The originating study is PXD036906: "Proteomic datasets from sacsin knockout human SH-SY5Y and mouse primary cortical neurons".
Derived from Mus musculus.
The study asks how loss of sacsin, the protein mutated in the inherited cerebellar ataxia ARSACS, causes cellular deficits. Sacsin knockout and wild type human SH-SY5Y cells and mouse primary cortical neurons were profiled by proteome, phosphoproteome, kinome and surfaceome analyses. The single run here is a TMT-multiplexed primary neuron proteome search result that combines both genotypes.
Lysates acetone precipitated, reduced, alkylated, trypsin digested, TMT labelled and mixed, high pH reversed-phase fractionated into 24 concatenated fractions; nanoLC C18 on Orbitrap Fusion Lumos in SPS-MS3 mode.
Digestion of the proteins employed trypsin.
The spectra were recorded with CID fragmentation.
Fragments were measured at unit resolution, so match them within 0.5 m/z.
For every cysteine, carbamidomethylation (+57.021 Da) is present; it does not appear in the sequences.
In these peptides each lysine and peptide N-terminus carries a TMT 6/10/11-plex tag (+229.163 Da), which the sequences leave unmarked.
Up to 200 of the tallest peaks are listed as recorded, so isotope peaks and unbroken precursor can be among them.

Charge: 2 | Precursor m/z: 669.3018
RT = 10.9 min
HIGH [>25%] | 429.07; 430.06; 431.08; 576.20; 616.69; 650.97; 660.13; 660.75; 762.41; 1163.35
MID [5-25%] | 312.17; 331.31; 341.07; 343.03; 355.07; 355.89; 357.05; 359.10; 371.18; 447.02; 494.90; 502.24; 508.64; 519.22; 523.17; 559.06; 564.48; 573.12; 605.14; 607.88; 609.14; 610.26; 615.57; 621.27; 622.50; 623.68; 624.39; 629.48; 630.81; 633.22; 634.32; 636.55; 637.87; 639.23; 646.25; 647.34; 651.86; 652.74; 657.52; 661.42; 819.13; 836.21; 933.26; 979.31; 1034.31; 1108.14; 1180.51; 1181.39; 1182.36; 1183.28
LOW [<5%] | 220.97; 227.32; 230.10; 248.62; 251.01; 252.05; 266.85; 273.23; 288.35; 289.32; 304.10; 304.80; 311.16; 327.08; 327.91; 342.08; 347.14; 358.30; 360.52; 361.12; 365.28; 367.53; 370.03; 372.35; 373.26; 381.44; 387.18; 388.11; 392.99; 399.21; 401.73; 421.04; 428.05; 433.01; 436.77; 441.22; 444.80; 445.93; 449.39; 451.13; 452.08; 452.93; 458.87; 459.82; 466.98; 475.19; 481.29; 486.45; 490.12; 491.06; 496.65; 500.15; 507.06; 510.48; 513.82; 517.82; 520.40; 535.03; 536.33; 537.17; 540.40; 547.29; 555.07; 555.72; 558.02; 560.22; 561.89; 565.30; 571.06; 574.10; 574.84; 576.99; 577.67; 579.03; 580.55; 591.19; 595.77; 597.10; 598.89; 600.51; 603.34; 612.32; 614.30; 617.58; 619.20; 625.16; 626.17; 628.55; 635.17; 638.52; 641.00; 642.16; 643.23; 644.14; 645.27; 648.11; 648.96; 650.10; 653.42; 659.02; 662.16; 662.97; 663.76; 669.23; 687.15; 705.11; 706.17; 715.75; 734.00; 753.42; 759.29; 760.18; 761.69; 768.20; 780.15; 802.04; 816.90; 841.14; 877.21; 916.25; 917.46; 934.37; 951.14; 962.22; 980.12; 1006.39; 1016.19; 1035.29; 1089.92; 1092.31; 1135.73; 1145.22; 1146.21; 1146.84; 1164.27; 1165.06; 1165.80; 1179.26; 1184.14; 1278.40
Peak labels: 359.10 (b1), 491.06 (a2), 519.22 (b2 or y4), 576.20 (y5), 605.14 (a3), 633.22 (b3), 660.13 (parent-H2O^2+), 705.11 (y6), 762.41 (b4), 819.13 (y7 or b5), 933.26 (b6), 934.37 (b6 isotope), 979.31 (y8), 980.12 (y8 isotope), 1034.31 (b7), 1035.29 (b7 isotope), 1163.35 (b8), 1164.27 (b8 isotope)
Candidates, best first: {"ECNEGNTER": 0.99}
Mods: only the fixed ones
Chemical formula: C48[13C]4H85N16[15N]O22S
Calculated mass: 1336.5880 Da
Explained intensity: 25%
Bond coverage: 6 of 8
Taxon: Mus musculus
Neutral mass: 1336.589 Da
Order not shown by the fragments: C2-N3, G5-N6